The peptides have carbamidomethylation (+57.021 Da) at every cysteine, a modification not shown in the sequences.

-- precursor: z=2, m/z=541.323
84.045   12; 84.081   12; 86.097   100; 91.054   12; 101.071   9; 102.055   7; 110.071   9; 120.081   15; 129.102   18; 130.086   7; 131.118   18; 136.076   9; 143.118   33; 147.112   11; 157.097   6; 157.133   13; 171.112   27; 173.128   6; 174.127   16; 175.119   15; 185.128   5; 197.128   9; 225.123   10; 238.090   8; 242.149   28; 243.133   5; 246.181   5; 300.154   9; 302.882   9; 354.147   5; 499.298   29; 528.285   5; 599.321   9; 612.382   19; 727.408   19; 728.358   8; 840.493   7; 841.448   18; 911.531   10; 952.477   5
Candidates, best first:
  AVAIDLPGLGR, 90%
Modifications: none
Calculated monoisotopic mass: 1080.6291 Da
Matched intensity: 54%
Backbone bonds with an ion: 6 of 10
Order taken from the database: A1-V2, P7-G10
Peak identities:
86.097 immonium L/I
143.118 a2
157.133 internal-AI-CO
171.112 b2
175.119 y1
185.128 internal-AI
242.149 b3
300.154 internal-AID
499.298 y5
612.382 y6
727.408 y7
840.493 y8
911.531 y9

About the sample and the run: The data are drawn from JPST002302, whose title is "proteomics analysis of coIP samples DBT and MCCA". Sample: Mus musculus. Conditions of this sample: genotype: wild type; treatment: IgG control pull-down. The peptides result from digestion with trypsin. Fragment spectra were generated by HCD and measured on Q Exactive.